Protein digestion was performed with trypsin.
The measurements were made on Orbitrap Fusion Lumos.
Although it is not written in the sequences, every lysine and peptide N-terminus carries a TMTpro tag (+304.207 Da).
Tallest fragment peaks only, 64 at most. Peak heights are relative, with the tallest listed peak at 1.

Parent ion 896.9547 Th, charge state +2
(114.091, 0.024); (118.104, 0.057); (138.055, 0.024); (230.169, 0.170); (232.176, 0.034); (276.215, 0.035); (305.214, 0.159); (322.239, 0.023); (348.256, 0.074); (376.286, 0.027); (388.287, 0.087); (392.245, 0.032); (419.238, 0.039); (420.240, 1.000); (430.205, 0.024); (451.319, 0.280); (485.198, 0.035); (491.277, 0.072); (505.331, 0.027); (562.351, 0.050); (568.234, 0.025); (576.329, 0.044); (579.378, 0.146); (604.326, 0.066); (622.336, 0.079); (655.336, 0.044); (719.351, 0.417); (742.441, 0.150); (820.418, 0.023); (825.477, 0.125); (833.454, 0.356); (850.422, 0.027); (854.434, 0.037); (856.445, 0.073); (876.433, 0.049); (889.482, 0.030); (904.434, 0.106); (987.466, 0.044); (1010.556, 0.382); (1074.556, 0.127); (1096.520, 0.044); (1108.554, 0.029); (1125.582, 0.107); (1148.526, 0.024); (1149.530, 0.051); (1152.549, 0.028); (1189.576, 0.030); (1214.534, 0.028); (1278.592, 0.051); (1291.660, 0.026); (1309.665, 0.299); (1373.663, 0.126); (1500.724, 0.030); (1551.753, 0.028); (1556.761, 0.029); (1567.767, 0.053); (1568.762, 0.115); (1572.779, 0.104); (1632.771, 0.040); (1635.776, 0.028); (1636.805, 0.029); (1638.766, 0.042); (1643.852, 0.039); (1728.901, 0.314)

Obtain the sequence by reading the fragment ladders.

The precursor ion (m/z 896.9547, charge 2+) has a neutral mass of 1791.895 Da.

y ladder as read from the C-terminus, with water plus a proton (19.018) as the base:
y1 451.319: +432.301 = K(+304.21)
y2 579.378: +128.059 = Q
y3 742.441: +163.063 = Y
y4 889.482: +147.041 = M(+15.99)
y6 1074.556: +185.074 = maybe A + N, or G + Q; order not shown
y7 1189.576: +115.020 = possibly D
y9 1373.663: +184.087 = maybe P + S; order not shown
MH+ exceeds the last y ion by 419.24, corresponding to D with the terminal +304.21

Starting from a proton (1.007), the b series reads from the N-terminus:
b1 420.240: +419.233 = D with the terminal +304.21
b3 604.326: +184.086 = maybe P + S; order not shown
b4 719.351: +115.025 = possibly D
b6 904.434: +185.083 = maybe A + N, or G + Q; order not shown
b8 1214.534: +310.100 = maybe M(+15.99) + Y; order not shown
From the end of the b ladder to the whole peptide (MH+, less water): 560.36 = maybe K(+304.21) + Q; order not shown

Together the steps give D[gap 184.086][gap 115.025][gap 185.083]M(ox)YQK, with each open stretch written as its mass.

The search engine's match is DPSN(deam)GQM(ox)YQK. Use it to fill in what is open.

Gap 184.086 -> PS (184.085)
Gap 115.025 -> N(deam) (115.027)
Gap 185.083 -> GQ (185.080)
Peptide mass: 1791.896 Da (calculated).

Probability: 99%
Assigned peaks:
m/z 305.214: whole tag
m/z 392.245: a1
m/z 420.240: b1
m/z 451.319: y1
m/z 485.198: int. PSN(deam)GQ
m/z 562.351: y2-NH3
m/z 576.329: a3
m/z 579.378: y2
m/z 604.326: b3
m/z 719.351: b4
m/z 742.441: y3
m/z 825.477: y4-CH4SO
m/z 876.433: a6
m/z 889.482: y4
m/z 904.434: b6
m/z 987.466: b7-CH4SO
m/z 1010.556: y6-CH4SO
m/z 1074.556: y6
m/z 1125.582: y7-CH4SO
m/z 1189.576: y7
m/z 1214.534: b8
m/z 1278.592: b9-CH4SO
m/z 1309.665: y9-CH4SO
m/z 1373.663: y9